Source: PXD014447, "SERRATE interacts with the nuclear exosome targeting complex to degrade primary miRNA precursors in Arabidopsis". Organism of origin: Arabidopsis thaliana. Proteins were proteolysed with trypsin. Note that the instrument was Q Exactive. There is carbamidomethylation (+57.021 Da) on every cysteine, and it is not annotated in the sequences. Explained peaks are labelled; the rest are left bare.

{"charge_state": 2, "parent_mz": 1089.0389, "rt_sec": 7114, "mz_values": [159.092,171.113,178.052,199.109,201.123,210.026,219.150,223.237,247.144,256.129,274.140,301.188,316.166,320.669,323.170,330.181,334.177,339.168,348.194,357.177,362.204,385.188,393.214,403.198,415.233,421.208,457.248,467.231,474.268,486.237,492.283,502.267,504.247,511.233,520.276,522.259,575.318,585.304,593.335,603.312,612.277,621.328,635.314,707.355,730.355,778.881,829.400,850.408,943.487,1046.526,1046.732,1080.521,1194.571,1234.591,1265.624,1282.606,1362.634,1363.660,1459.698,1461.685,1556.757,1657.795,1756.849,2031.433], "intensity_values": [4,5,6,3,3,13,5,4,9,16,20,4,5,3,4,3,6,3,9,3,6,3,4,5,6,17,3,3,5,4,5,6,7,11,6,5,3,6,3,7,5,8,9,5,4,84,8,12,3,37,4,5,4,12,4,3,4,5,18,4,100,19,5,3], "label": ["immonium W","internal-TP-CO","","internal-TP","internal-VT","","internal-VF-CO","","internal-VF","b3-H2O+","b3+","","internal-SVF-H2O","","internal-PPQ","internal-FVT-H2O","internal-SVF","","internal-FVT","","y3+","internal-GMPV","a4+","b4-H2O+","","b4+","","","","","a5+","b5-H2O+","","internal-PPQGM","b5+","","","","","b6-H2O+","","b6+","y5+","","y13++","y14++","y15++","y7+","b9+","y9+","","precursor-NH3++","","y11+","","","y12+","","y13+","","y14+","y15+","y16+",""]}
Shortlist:
1. SSVFVTPPQGMPVSQSWSQK (0.99)
Modified residues: none | Chemical formula: C97H149N25O30S | Precursor mass error: +0.4 ppm | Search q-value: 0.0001 | Measured neutral mass: 2176.063 Da | Residues the ladder does not order: S1-V3, G10-M11, P12-V13, S14-Q15, S16-W17, S18-K20